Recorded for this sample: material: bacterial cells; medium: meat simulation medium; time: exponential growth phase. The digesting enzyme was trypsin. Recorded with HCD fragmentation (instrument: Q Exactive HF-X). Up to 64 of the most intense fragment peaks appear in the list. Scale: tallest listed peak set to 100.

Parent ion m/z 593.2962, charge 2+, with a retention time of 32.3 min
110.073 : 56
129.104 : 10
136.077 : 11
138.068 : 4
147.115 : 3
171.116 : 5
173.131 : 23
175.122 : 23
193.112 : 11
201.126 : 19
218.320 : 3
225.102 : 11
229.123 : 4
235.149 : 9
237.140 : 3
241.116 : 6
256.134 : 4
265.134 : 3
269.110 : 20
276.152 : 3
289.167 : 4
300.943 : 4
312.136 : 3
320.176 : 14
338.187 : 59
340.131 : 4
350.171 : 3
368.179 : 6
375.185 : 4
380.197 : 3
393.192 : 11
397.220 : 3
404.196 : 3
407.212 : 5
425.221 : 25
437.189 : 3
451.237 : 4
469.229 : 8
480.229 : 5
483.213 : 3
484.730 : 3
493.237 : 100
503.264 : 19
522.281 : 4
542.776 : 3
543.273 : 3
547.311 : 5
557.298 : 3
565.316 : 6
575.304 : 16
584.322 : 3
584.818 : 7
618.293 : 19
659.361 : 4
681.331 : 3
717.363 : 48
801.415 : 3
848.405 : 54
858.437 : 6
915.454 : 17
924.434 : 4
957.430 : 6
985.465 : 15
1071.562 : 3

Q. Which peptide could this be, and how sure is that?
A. TVHMVDVNDR
Match confidence: 0.99

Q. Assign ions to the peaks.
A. 110.073 immonium H; 173.131 a2; 175.122 y1; 201.126 b2; 237.140 int. VH; 241.116 int. HM-CO; 269.110 int. HM; 320.176 b3-H2O; 338.187 b3; 368.179 int. VHM; 404.196 y3; 469.229 b4; 493.237 y8²⁺; 503.264 y4; 542.776 y9²⁺; 543.273 y9²⁺ 13C; 618.293 y5; 717.363 y6; 848.405 y7; 985.465 y8

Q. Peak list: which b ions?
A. b2, b3 and b4.

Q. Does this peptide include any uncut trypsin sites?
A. No.